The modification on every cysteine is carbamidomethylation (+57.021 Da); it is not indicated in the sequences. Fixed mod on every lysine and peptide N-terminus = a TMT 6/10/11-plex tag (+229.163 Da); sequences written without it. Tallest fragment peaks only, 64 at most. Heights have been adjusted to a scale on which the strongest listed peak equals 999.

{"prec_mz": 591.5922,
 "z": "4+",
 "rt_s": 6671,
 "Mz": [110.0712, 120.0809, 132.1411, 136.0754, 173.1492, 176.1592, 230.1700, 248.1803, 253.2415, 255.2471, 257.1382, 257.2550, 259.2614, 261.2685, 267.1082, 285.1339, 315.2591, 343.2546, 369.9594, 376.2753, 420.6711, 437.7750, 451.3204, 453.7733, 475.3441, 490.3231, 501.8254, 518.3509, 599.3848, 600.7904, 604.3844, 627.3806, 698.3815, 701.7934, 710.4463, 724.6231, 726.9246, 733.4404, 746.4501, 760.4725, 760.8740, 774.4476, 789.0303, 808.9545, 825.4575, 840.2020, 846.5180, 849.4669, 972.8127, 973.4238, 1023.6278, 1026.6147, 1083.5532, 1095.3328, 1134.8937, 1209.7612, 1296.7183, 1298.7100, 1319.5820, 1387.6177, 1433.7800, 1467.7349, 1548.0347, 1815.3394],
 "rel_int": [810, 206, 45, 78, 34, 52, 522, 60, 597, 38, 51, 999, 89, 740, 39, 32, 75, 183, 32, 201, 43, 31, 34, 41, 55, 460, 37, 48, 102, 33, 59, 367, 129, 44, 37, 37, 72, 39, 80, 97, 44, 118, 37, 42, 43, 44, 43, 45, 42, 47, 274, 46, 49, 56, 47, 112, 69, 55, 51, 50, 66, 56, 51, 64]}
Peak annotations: y1 376.2753, y2 475.3441, y3 604.3844, y5 760.4725, y9^2+ 726.9246, b1 343.2546, b2 490.3231, b3 627.3806, b4 774.4476, b7 1083.5532, a1 315.2591, a3 599.3848, a4 746.4501, imm(H) 110.0712, imm(F) 120.0809, imm(Y) 136.0754, tag ion 230.1700
Best candidate: LFHFHGDKYGVEVK [99%]
PTMs: only the fixed ones; Matched intensity: 43%; From protein: Actin-modulator (MGAL_10B052904, A0A8B6HHG6); Residues: 167-180; Taxon: Mytilus galloprovincialis; Measured neutral mass: 2362.340 Da

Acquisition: Organism(s): Mytilus galloprovincialis. Recorded for this sample: run type: fraction series; material: gills; mixed conditions: control, solvent control (acetone) and TDCPP 10 µg/L at 7 and 28 days; extract: high pH reversed-phase peptide fraction; fraction: fraction 7. Digested with trypsin. The mass spectrometer was LTQ Orbitrap Elite.